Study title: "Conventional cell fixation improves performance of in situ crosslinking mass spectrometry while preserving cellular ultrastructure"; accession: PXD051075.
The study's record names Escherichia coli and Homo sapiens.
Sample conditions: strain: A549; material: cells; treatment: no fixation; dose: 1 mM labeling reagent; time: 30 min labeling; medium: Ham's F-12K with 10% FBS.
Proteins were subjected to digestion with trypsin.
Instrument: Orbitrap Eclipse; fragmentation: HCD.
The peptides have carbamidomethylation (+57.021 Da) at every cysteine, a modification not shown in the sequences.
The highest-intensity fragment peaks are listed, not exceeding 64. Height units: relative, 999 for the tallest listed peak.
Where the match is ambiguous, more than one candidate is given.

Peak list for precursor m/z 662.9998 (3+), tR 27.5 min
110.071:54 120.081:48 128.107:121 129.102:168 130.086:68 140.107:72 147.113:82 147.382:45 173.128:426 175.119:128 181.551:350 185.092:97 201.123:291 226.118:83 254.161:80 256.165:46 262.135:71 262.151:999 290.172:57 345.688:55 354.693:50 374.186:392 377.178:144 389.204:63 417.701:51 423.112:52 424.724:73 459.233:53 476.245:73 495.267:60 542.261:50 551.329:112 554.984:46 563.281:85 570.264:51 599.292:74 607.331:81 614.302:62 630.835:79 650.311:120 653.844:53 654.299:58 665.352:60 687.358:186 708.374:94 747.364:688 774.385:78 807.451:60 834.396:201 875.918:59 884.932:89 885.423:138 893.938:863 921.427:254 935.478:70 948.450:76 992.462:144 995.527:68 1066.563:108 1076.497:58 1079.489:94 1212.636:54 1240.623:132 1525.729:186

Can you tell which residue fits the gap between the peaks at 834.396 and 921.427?
A gap of 87.031 fits serine (S), residue mass 87.032.

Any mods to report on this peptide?
Yes, it bears deamidation on N17.

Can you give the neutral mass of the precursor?
It comes to 1985.978 Da, via (m/z − 1.00728) × 3.

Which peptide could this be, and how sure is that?
VTPRPQQTSASSPSSVN(deam)SR
Match confidence: near certain

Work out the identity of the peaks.
175.119: y1, 262.151: y2, 377.178: y3, 476.245: y4, 563.281: y5, 650.311: y6, 747.364: y7, 374.186: y7++, 834.396: y8, 417.701: y8++, 921.427: y9, 992.462: y10, 1079.489: y11, 893.938: y17++, 201.123: b2, 551.329: b5, 807.451: b7, 995.527: b9, 1066.563: b10, 1240.623: b12, 884.932: y17-H2O++, 885.423: y17-NH3++, 173.128: a2, 1212.636: a12, 185.092: SP internal, 226.118: PQ internal, 254.161: PR internal, 607.331: PRPQQ internal, 708.374: PRPQQT internal

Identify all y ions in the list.
y1, y2, y3, y4, y5, y6, y7, y8, y9, y10, y11 and y17.

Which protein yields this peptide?
Microtubule-associated tumor suppressor 1 (MTUS1, Q9ULD2, Homo sapiens), residues 530 to 548.

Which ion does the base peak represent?
The m/z 262.151 peak is y2, meaning the last 2 residues (SR), charge 1+.